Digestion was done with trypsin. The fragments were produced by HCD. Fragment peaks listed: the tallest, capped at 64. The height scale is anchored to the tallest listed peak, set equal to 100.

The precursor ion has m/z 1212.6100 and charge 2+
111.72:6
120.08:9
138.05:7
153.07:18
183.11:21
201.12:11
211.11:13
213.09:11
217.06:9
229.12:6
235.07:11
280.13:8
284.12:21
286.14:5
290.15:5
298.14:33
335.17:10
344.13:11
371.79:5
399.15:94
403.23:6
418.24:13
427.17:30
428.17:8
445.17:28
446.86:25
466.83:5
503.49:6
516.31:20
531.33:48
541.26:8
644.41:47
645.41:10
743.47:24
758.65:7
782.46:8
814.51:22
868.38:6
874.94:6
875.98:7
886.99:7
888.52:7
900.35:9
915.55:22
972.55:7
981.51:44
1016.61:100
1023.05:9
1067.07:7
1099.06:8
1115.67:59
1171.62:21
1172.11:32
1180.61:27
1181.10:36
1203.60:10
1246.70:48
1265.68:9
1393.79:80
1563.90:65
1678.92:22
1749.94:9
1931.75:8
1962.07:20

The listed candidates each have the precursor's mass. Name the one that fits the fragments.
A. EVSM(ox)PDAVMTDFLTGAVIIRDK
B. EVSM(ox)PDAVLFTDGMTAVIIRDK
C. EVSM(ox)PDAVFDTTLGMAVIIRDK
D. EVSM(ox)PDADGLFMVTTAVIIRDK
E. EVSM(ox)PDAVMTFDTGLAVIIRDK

(D)

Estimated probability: 99%
Fragment matches: 120.08 -> F immonium; 201.12 -> a2+; 211.11 -> b2-H2O+; 213.09 -> internal PD; 217.06 -> internal SM(ox)-H2O; 229.12 -> b2+; 235.07 -> internal SM(ox); 284.12 -> internal PDA; 286.14 -> internal DGL; 298.14 -> b3-H2O+; 399.15 -> internal PDAD; 418.24 -> y3+; 445.17 -> b4-H2O+; 531.33 -> y4+; 644.41 -> y5+; 743.47 -> y6+; 782.46 -> y14++; 814.51 -> y7+; 900.35 -> b9-H2O+; 915.55 -> y8+; 981.51 -> y18++; 1016.61 -> y9+; 1115.67 -> y10+; 1180.61 -> parent-CH4SO++; 1203.60 -> parent-H2O++; 1246.70 -> y11+; 1393.79 -> y12+; 1563.90 -> y14+; 1678.92 -> y15+; 1749.94 -> y16+; 1962.07 -> y18+